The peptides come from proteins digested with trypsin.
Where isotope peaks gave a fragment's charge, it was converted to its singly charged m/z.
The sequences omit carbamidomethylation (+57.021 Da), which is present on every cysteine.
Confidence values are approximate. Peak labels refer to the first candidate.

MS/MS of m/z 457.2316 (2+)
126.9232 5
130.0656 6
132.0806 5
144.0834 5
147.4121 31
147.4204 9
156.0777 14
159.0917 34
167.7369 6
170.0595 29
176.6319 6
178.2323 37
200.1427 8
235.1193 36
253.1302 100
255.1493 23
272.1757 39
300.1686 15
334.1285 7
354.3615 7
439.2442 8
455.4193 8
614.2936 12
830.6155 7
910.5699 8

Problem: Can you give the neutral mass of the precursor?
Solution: 912.449 Da; that is (m/z − 1.00728) times 2.

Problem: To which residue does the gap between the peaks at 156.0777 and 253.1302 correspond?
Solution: The residue mass of proline (P) is 97.0528, which matches the gap of 97.0525.

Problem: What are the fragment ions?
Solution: y1 156.0777 | y2 253.1302 | y5 614.2936 | b2 300.1686 | y2-H2O 235.1193 | a2 272.1757 | imm. W 159.0917

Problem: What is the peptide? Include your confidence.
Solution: WLVFDPH (90%)

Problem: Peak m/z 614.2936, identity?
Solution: Peak m/z 614.2936 -> y5: the last 5 residues (VFDPH), charge 1+.

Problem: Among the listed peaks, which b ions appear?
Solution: b2.

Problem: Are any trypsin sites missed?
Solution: No missed sites.